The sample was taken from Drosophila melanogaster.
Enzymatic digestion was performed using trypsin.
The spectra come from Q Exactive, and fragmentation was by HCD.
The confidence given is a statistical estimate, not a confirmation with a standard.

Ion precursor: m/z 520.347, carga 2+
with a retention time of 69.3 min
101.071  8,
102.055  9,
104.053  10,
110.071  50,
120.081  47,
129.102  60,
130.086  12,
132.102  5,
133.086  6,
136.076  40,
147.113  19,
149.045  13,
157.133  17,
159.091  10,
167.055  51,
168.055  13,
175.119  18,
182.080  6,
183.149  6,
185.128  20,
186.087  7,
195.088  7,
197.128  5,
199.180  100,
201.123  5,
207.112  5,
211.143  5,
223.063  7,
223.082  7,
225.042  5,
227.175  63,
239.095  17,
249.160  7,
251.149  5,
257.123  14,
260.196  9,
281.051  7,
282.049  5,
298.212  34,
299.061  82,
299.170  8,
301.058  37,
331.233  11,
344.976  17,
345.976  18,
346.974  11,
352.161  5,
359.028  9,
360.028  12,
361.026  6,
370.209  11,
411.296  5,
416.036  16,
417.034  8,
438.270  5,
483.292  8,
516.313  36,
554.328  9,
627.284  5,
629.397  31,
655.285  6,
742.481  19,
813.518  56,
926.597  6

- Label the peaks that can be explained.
  147.113 y1, 260.196 y2, 331.233 y3, 516.313 y5, 629.397 y6, 742.481 y7, 813.518 y8, 926.597 y9, 227.175 b2, 298.212 b3, 411.296 b4, 129.102 y1-H2O, 130.086 y1-NH3, 199.180 a2, 257.123 int. GQA, 299.170 int. LGQ, 370.209 int. LGQA, 101.071 immonium Q

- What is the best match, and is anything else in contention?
  LLALLGQALK 99%

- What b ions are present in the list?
  b2, b3 and b4.